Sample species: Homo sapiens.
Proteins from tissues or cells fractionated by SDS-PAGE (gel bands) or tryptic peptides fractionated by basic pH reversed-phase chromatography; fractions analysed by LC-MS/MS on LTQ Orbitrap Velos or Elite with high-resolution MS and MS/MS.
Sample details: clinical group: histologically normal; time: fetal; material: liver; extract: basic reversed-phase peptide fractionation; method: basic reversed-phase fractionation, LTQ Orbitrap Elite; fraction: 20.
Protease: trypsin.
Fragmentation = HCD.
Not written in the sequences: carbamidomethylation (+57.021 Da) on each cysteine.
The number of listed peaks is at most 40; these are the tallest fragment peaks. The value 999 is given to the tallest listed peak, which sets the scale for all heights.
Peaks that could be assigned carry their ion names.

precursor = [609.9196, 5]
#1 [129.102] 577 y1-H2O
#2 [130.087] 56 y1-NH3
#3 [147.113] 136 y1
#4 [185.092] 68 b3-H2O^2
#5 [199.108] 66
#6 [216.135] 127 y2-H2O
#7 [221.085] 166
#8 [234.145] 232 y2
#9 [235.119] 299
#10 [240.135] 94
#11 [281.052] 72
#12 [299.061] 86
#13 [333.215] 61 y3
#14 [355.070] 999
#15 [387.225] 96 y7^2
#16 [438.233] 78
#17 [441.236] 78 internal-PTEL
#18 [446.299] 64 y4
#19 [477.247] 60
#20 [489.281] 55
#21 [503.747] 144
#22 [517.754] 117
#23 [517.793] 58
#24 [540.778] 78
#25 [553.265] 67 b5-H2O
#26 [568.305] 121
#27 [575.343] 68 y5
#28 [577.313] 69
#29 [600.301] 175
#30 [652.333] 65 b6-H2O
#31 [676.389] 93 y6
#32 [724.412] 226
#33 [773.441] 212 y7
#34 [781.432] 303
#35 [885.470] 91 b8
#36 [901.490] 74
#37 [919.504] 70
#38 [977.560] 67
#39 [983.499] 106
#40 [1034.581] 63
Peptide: EEKPSVSKEEKPSVSKVEM(ox)QPTELVSK
ID confidence: 90%
Competing matches: none close
Formula: C130H221N33O48S
Error: +0.9 ppm
Matched intensity: 36%
Cleavages seen: 8 of 26
Protein: Band 4.1-like protein 2 (EPB41L2, O43491)
Neutral mass: 3044.562 Da
Order taken from the database: E1-K8, E9-Q20